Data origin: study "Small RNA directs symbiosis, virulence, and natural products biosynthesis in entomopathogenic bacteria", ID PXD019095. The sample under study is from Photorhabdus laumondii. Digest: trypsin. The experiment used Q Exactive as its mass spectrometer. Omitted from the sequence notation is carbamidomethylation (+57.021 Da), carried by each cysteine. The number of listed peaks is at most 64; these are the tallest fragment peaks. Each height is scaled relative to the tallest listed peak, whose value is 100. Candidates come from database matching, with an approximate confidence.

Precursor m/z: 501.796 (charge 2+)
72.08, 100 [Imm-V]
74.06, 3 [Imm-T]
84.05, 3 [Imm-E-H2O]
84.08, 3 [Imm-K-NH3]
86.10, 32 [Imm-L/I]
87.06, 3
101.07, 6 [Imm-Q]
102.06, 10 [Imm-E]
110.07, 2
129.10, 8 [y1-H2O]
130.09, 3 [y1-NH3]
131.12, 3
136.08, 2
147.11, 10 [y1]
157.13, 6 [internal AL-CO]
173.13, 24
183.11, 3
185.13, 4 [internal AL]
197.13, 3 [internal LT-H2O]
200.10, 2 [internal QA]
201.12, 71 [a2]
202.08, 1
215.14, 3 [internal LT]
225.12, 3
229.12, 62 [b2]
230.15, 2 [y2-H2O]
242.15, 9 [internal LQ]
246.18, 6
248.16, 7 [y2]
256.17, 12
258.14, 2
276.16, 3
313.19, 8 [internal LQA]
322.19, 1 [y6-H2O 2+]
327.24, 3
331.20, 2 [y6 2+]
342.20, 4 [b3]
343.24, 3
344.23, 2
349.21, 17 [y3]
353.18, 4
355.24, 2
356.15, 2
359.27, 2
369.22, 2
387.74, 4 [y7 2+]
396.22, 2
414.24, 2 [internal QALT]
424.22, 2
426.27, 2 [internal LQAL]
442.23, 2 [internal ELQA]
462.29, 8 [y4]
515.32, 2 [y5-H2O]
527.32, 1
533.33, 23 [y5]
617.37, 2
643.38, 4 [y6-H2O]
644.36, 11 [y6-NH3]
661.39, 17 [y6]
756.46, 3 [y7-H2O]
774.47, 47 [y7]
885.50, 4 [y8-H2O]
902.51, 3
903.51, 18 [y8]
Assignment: VELQALTTK, very high
PTMs: none
Elemental formula: C44H79N11O15
Calculated monoisotopic mass: 1001.5757 Da
Matched intensity: 85%
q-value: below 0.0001
Source protein: ATP-dependent protease ATPase subunit HslU (hslU, Q7MYC1)
Protein positions: 330-338
Residues whose order the peaks leave open: none